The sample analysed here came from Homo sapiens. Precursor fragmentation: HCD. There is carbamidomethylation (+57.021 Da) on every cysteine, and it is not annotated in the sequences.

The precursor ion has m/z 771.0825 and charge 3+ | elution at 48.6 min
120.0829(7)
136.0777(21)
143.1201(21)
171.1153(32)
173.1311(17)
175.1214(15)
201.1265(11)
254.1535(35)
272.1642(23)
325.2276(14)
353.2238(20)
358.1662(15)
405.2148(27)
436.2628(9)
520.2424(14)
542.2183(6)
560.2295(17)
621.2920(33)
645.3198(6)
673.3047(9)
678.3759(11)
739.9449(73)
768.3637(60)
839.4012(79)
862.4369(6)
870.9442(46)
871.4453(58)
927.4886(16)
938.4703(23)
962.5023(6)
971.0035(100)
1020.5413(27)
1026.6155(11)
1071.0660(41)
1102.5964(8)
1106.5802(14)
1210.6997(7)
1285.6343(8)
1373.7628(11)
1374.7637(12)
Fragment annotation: y1 = 175.1214 | y18-17^2 = 962.5023
Best hit: [Acetyl]-GTAVSIRIVAPTGAACARRADR
Certainty: 60%
Other possibilities: GLEAARELECAALGTLLRDPR [10%]